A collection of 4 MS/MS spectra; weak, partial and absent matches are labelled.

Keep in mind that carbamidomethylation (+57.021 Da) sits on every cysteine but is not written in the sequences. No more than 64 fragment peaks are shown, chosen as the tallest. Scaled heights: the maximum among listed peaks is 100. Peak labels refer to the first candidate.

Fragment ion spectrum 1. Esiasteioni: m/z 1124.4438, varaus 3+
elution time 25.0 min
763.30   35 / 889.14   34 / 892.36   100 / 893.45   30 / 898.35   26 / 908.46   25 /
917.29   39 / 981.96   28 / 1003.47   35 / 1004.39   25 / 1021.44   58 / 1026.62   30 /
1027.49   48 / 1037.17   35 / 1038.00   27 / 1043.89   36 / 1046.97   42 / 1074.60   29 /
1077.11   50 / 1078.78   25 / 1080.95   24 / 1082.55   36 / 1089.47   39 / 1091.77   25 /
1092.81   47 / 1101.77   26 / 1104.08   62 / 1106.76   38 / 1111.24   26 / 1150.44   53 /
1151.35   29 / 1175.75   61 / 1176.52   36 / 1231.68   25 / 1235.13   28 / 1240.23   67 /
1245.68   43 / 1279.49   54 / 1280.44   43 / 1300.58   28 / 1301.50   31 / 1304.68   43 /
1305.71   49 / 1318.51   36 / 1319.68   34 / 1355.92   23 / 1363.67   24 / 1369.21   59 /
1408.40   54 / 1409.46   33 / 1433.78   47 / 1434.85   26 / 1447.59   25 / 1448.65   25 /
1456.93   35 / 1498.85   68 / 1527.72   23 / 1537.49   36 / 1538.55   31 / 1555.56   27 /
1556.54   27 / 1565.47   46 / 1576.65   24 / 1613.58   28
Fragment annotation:
y7	763.30
y8	892.36
y8 isotope	893.45
b16-H2O++	908.46
b16++	917.29
b17++	981.96
b9	1003.47
y9	1021.44
y18++	1091.77
y10	1150.44
y10 isotope	1151.35
b20++	1175.75
y21++	1235.13
b21++	1240.23
y11	1279.49
y11 isotope	1280.44
b12-H2O	1300.58
b22++	1304.68
b12	1318.51
b12 isotope	1319.68
y23++	1363.67
b23++	1369.21
y12	1408.40
y12 isotope	1409.46
b24++	1433.78
b13	1447.59
b13 isotope	1448.65
y25++	1456.93
y13	1537.49
y13 isotope	1538.55
b27++ or y27-H2O++	1555.56
b14	1576.65
Putative IDs:
- EITDGEEKTEGEEEQEEEEEEEEEEGGDK at M+1 (0.85)
- other (0.15)

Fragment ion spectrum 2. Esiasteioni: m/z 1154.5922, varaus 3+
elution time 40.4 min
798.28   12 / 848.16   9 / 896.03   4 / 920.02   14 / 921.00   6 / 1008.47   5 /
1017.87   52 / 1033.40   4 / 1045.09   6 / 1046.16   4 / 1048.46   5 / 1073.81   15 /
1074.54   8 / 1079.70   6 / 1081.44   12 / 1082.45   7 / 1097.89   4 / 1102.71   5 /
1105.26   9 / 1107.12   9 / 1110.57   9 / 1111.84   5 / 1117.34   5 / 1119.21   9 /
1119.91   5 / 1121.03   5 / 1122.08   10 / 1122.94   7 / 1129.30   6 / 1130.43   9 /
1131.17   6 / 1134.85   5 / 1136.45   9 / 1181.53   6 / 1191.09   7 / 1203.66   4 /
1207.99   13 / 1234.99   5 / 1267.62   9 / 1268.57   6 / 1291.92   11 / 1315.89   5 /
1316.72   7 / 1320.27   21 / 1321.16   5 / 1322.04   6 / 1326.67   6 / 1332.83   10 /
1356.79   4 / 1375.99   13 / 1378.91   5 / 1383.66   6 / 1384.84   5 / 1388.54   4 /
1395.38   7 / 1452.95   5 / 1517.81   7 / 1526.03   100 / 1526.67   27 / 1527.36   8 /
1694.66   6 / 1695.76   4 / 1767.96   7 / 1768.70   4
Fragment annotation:
y8	798.28
y32+++	1017.87
b12	1048.46
y22++	1073.81
y11	1081.44
y11 isotope	1082.45
b13	1105.26
y23++	1130.43
b26++	1191.09
y25++	1207.99
y13	1267.62
y13 isotope	1268.57
y27++	1291.92
y28++	1320.27
b29++	1332.83
y32++	1526.03
Putative IDs:
- GPSGIP[+15.9949]GLQGPAGPIGP[+15.9949]QGLP[+15.9949]GLKGEP[+15.9949]GLP[+15.9949]GPP[+15.9949]GEGR (0.35)
- other (0.65)

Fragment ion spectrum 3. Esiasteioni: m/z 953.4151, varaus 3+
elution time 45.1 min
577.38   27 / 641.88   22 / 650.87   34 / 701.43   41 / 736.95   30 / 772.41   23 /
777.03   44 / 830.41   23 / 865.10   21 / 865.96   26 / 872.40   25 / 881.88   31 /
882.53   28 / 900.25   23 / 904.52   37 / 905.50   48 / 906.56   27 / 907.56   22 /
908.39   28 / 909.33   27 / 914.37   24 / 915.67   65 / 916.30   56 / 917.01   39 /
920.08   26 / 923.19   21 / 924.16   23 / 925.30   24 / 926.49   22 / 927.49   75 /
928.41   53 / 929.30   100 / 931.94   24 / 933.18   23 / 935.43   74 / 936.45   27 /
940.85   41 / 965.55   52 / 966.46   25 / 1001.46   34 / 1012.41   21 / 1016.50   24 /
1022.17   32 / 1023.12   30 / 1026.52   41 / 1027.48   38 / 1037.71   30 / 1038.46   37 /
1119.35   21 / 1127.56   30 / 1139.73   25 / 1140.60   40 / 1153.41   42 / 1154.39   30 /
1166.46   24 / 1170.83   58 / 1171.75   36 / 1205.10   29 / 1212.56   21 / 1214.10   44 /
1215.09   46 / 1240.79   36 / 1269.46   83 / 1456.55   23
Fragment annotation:
y10++	577.38
y11++	650.87
y14++	772.41
y17++	915.67
b9	927.49
b9 isotope	928.41
y18++	965.55
y19++	1022.17
b10	1026.52
b22++	1119.35
b11	1127.56
y10	1153.41
y10 isotope	1154.39
y22++	1170.83
y23++	1214.10
Putative IDs:
- GVCISPEAIVTADGADFPM[+15.9949]DSSNGNCR at M+2 (0.55)
- GVCISPEAIVTADGADFP[+15.9949]MDSSNGNCR at M+2 (0.30)
Too few site-determining ions to place the modification firmly.

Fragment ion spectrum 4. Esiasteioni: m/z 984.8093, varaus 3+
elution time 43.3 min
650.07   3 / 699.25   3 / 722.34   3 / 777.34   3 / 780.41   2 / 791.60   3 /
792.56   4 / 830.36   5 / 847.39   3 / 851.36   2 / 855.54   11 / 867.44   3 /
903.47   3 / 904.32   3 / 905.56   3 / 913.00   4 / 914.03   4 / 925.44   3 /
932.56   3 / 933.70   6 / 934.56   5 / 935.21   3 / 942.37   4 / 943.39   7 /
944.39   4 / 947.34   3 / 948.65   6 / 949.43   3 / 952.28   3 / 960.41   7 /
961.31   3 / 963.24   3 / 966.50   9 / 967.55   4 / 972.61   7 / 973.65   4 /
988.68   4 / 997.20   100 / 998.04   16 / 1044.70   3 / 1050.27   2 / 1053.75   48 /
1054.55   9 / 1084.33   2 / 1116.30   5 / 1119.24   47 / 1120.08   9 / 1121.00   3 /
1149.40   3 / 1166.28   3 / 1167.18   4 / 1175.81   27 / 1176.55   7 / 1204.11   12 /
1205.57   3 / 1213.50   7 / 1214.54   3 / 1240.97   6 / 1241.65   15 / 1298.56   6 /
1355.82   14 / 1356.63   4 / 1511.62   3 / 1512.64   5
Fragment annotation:
y6	722.34
y14++	777.34
b7-NH3	830.36
b7	847.39
y15++	855.54
b8-NH3	943.39
b8-NH3 isotope	944.39
y17++	948.65
b8	960.41
b8 isotope	961.31
y8-H2O	966.50
y8-H2O isotope	967.55
y18++	997.20
y19++	1053.75
y20++	1119.24
y21++	1175.81
y11	1213.50
y11 isotope	1214.54
y24++	1355.82
Putative IDs:
- LENN[+0.9840]MLMLPSVRPQDAGTYVCTATNR (0.70)
- LEN[+0.9840]NMLMLPSVRPQDAGTYVCTATNR (0.25)
Too few site-determining ions to place the modification firmly.

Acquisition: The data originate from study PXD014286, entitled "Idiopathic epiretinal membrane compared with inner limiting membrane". The sample originates from Homo sapiens. The protease here was trypsin. Which instrument and fragmentation? Orbitrap Fusion and CID. MS2 resolution: low (0.5 m/z tolerance).